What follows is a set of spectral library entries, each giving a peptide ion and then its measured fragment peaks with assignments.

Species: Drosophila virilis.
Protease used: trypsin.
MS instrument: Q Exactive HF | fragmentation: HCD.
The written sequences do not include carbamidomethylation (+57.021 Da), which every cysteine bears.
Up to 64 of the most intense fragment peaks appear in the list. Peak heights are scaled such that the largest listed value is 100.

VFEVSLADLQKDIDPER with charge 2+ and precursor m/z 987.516
136.076 ... 3
164.743 ... 3
175.119 ... 13 "y1"
178.053 ... 5
183.114 ... 3 "internal SL-18"
197.131 ... 3
201.125 ... 3 "internal SL"
209.242 ... 3
210.025 ... 5
219.150 ... 24 "a2"
239.152 ... 2
247.145 ... 30 "b2"
260.025 ... 2
273.765 ... 3
277.119 ... 12 "internal FE"
303.401 ... 7
303.444 ... 29
316.149 ... 3 "internal EVS"
376.187 ... 36 "b3"
391.024 ... 3
401.215 ... 100 "y3"
445.209 ... 3
516.241 ... 4 "y4"
550.897 ... 3
558.294 ... 6
629.320 ... 9 "y5"
682.930 ... 3
741.051 ... 3
744.348 ... 10 "y6"
750.393 ... 5 "y13^2"
799.927 ... 6 "y14^2"
826.433 ... 3
872.449 ... 12 "y7"
937.995 ... 3 "y16^2"
1000.505 ... 11 "y8"
1070.527 ... 3
1113.593 ... 13 "y9"
1228.627 ... 18 "y10"
1299.664 ... 33 "y11"
1307.631 ... 5
1412.732 ... 12 "y12"
1499.772 ... 27 "y13"
1573.809 ... 14 "b14"
1598.817 ... 6 "y14"
1599.860 ... 3
1727.906 ... 4 "y15"
Conf.: 0.99

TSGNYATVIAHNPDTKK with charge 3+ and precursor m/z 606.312
129.103 ... 60 "y1-18"
130.086 ... 13 "y1-17"
136.076 ... 25 "imm Y"
142.947 ... 10
143.081 ... 19
153.968 ... 10
160.043 ... 10
161.092 ... 92 "a2"
164.731 ... 11
176.020 ... 14
184.054 ... 68
189.087 ... 46 "b2"
210.025 ... 48
225.043 ... 15
228.098 ... 21 "b3-18"
228.134 ... 63
230.152 ... 13
239.095 ... 13
254.150 ... 15
259.105 ... 18 "internal SGN"
261.508 ... 18
303.432 ... 100
335.134 ... 17 "internal GNY"
338.065 ... 13
376.256 ... 23 "y3"
550.267 ... 12
561.820 ... 12 "y10^2"
588.332 ... 69 "y5"
612.341 ... 22 "y11^2"
647.856 ... 51 "y12^2"
697.969 ... 12
702.374 ... 13 "y6"
707.369 ... 12
729.387 ... 20 "y13^2"
786.416 ... 20 "y14^2"
814.927 ... 24 "y15^2"
815.427 ... 46 "y15^2 iso1"
839.436 ... 58 "y7"
886.488 ... 70
910.470 ... 52 "y8"
1023.555 ... 65 "y9"
1339.867 ... 13
1550.797 ... 12
Conf.: 0.99